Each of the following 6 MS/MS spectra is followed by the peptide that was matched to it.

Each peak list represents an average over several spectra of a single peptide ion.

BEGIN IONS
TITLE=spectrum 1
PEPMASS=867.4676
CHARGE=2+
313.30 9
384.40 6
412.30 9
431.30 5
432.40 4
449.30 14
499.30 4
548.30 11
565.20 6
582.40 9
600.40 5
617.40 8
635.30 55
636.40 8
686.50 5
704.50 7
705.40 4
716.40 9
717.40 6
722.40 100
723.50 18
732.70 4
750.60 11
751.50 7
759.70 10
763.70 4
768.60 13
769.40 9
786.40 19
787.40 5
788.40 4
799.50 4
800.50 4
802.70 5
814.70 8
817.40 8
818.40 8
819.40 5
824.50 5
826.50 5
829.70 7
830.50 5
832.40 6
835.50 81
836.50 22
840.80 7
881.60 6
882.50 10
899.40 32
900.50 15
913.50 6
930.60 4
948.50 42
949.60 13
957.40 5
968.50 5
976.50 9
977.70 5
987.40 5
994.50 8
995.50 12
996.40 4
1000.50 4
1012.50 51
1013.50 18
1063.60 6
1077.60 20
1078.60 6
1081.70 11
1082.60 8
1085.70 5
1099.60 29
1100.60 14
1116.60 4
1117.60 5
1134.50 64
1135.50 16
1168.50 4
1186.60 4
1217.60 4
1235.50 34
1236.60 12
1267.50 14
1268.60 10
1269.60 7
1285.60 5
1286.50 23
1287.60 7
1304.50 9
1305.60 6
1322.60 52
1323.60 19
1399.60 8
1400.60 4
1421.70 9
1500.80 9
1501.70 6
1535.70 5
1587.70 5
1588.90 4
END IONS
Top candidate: VVNVSTGEILSSVNTSK
Chance of being right: 99%
Also possible: n/a
Modified residues: none; Molecular formula: C73H128N20O28
Peak annotations:
* 313.30 = b3
* 412.30 = b4
* 449.30 = y4
* 499.30 = b5
* 548.30 = y5
* 582.40 = b6-H2O
* 600.40 = b6
* 635.30 = y6
* 636.40 = y6+i
* 722.40 = y7
* 723.50 = y7+i
* 768.60 = y15^2
* 786.40 = b8
* 787.40 = b8+i
* 817.40 = y8-H2O
* 835.50 = y8
* 836.50 = y8+i
* 882.50 = b9-NH3
* 899.40 = b9
* 900.50 = b9+i
* 948.50 = y9
* 949.60 = y9+i
* 994.50 = b10-H2O
* 995.50 = b10-NH3
* 996.40 = b10-NH3+i
* 1012.50 = b10
* 1013.50 = b10+i
* 1077.60 = y10
* 1078.60 = y10+i
* 1099.60 = b11
* 1100.60 = b11+i
* 1116.60 = y11-H2O
* 1117.60 = y11-NH3
* 1134.50 = y11
* 1135.50 = y11+i
* 1168.50 = b12-H2O
* 1186.60 = b12
* 1217.60 = y12-H2O
* 1235.50 = y12
* 1236.60 = y12+i
* 1285.60 = b13
* 1322.60 = y13
* 1323.60 = y13+i
* 1399.60 = b14
* 1400.60 = b14+i
* 1421.70 = y14
* 1500.80 = b15
* 1501.70 = b15+i
* 1535.70 = y15
* 1587.70 = b16

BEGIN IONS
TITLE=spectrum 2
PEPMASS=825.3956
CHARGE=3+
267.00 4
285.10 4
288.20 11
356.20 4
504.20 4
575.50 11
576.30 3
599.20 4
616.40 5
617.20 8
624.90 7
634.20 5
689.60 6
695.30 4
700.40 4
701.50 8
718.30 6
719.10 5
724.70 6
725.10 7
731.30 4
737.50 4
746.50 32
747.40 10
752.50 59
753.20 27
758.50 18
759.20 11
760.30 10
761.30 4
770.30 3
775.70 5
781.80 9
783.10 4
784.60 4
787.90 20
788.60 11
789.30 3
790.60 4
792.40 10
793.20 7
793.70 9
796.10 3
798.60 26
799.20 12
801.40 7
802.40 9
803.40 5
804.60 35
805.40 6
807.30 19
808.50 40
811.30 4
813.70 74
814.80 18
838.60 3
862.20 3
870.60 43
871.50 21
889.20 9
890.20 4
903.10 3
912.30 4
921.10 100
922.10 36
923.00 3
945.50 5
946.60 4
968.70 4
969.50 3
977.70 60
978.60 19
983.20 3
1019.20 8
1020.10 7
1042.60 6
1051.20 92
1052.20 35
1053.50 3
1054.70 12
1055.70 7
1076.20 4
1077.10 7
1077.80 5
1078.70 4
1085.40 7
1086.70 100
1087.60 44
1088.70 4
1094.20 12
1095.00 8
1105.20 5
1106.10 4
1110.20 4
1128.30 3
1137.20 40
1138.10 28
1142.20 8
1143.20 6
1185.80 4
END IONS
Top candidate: NSTAM(ox)LTTFNEVNM(ox)KPIM(ox)DLR
Chance of being right: 99%
Also possible: n/a
Modified residues: oxidation on M5, oxidation on M14 and oxidation on M18; Molecular formula: C103H172N28O36S3
Peak annotations:
* 285.10 = b3-H2O
* 288.20 = y2
* 356.20 = b4-H2O
* 504.20 = b5-NH3
* 575.50 = y9^2
* 624.90 = y10^2
* 634.20 = b6
* 746.50 = y12^2
* 758.50 = y19^3
* 793.70 = b14^2
* 870.60 = y14^2
* 921.10 = y15^2
* 977.70 = y16^2
* 1051.20 = y17^2
* 1086.70 = y18^2
* 1094.20 = b19^2
* 1137.20 = y19^2

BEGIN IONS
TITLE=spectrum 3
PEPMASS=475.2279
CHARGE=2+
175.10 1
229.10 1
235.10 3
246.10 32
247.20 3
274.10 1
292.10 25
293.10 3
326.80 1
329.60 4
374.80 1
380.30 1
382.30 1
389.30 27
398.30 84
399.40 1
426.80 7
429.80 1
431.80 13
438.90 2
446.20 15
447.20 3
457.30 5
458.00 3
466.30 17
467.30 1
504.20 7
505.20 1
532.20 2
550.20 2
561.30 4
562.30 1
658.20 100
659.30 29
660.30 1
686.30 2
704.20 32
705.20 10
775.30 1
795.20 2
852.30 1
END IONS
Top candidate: PGHPDAEAR
Chance of being right: 99%
Also possible: n/a
Modified residues: none; Molecular formula: C39H60N14O14
Peak annotations:
* 246.10 = y2
* 292.10 = b3
* 329.60 = y6^2
* 389.30 = b4
* 398.30 = y7^2
* 426.80 = y8^2
* 446.20 = y4
* 447.20 = y4+i
* 466.30 = precursor-H2O^2
* 504.20 = b5
* 505.20 = b5+i
* 561.30 = y5
* 562.30 = y5+i
* 658.20 = y6
* 659.30 = y6+i
* 704.20 = b7
* 705.20 = b7+i
* 795.20 = y7

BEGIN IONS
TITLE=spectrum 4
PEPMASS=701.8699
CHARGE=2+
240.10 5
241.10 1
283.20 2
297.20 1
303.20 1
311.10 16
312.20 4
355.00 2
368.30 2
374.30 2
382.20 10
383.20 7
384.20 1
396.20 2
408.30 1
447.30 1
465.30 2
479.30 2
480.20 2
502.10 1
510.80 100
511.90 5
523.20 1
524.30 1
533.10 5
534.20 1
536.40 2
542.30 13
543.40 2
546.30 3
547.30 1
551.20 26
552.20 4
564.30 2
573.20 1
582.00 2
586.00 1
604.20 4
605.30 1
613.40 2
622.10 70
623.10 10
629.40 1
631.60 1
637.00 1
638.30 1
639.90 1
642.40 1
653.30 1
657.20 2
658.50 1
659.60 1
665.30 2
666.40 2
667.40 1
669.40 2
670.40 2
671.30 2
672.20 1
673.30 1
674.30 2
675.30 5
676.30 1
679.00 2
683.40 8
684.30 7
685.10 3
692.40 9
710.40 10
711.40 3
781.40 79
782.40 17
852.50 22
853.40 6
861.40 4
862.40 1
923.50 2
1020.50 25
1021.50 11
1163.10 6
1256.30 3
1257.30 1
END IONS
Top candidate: Q(pyro)EAAPAAAPAPAAGVK
Chance of being right: 99%
Also possible: n/a
Modified residues: cyclisation to pyroglutamate on Q1; Molecular formula: C62H99N17O20
Peak annotations:
* 480.20 = b5
* 510.80 = y12^2
* 533.10 = b6-H2O
* 542.30 = y6
* 543.40 = y6+i
* 546.30 = y13^2
* 551.20 = b6
* 552.20 = b6+i
* 582.00 = y14^2
* 604.20 = b7-H2O
* 622.10 = b7
* 623.10 = b7+i
* 665.30 = a8
* 675.30 = b8-H2O
* 692.40 = y8-H2O
* 710.40 = y8
* 711.40 = y8+i
* 781.40 = y9
* 782.40 = y9+i
* 852.50 = y10
* 853.40 = y10+i
* 861.40 = b10
* 862.40 = b10+i
* 1020.50 = y12
* 1021.50 = y12+i

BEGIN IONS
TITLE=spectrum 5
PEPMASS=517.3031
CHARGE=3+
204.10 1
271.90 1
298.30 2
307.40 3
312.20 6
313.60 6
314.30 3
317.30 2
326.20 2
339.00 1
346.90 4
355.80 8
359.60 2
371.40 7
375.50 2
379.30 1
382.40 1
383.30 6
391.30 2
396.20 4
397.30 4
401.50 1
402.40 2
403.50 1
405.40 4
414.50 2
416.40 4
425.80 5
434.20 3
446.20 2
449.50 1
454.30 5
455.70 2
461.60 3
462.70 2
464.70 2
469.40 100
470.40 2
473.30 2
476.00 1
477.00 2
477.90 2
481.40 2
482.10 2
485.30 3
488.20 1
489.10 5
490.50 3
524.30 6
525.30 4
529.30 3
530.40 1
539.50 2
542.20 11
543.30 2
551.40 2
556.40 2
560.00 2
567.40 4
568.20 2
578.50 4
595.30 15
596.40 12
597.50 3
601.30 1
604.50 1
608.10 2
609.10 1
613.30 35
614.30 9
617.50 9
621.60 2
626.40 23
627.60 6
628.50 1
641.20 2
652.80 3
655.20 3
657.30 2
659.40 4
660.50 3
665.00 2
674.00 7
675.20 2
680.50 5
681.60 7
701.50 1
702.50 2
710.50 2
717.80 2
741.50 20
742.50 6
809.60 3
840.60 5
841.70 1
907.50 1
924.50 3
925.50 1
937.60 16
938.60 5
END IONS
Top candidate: QLTAQAPVDPIVLGK
Chance of being right: 99%
Also possible: n/a
Modified residues: none; Molecular formula: C70H120N18O21
Peak annotations:
* 355.80 = b7^2
* 371.40 = y7^2
* 416.40 = y4
* 469.40 = y9^2
* 524.30 = b5-H2O
* 529.30 = y5
* 530.40 = y5+i
* 542.20 = b5
* 543.30 = b5+i
* 595.30 = b6-H2O
* 613.30 = b6
* 614.30 = b6+i
* 617.50 = b12^2
* 626.40 = y6
* 627.60 = y6+i
* 710.50 = b7
* 741.50 = y7
* 742.50 = y7+i
* 809.60 = b8
* 840.60 = y8
* 841.70 = y8+i
* 924.50 = b9
* 925.50 = b9+i
* 937.60 = y9
* 938.60 = y9+i

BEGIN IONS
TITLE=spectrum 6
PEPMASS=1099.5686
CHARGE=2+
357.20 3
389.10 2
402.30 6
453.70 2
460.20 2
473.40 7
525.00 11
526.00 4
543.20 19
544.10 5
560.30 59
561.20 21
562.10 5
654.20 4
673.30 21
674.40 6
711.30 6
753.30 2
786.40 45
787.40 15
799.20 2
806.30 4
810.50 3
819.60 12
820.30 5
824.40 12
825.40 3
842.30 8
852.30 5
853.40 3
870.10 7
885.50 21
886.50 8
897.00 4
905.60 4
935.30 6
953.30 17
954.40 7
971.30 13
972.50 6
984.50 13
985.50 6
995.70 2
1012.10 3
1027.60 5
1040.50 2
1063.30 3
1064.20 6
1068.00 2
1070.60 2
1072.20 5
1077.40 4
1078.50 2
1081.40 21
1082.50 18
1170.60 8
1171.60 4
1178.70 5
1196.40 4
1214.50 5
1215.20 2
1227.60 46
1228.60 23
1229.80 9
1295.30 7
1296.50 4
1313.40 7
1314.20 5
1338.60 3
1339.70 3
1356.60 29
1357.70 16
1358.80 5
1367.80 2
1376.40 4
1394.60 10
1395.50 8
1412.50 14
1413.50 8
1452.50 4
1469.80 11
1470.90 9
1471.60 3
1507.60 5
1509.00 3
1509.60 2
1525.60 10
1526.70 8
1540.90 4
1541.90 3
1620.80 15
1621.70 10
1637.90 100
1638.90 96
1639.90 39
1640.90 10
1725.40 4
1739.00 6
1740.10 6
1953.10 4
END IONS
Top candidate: SGEDATPALEGADVVLISAGVAR
Chance of being right: 99%
Also possible: n/a
Modified residues: none; Molecular formula: C93H156N26O35
Peak annotations:
* 389.10 = b4
* 402.30 = y4
* 460.20 = b5
* 473.40 = y5
* 543.20 = b6-H2O or y6-NH3
* 560.30 = y6
* 673.30 = y7
* 674.40 = y7+i
* 711.30 = b8-H2O
* 786.40 = y8
* 787.40 = y8+i
* 819.60 = y17^2
* 824.40 = b9-H2O
* 825.40 = b9-H2O+i
* 842.30 = b9
* 870.10 = y18^2
* 885.50 = y9
* 886.50 = y9+i
* 905.60 = y19^2
* 953.30 = b10-H2O
* 954.40 = b10-H2O+i
* 971.30 = b10
* 984.50 = y10
* 985.50 = y10+i
* 1027.60 = y21^2
* 1081.40 = b12-H2O
* 1082.50 = b12-H2O+i
* 1170.60 = y12
* 1171.60 = y12+i
* 1196.40 = b13-H2O
* 1214.50 = b13
* 1227.60 = y13
* 1228.60 = y13+i
* 1313.40 = b14
* 1338.60 = y14-H2O
* 1339.70 = y14-NH3
* 1356.60 = y14
* 1357.70 = y14+i
* 1394.60 = b15-H2O
* 1395.50 = b15-H2O+i
* 1412.50 = b15
* 1413.50 = b15+i
* 1469.80 = y15
* 1470.90 = y15+i
* 1507.60 = b16-H2O
* 1525.60 = b16
* 1526.70 = b16+i
* 1540.90 = y16
* 1541.90 = y16+i
* 1620.80 = b17-H2O or y17-NH3
* 1637.90 = y17
* 1638.90 = y17+i
* 1739.00 = y18
* 1740.10 = y18+i
* 1953.10 = b21

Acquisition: This sample is of Escherichia coli origin. MS2 fragmentation method: CID. Fragment m/z values are accurate only to about 0.5.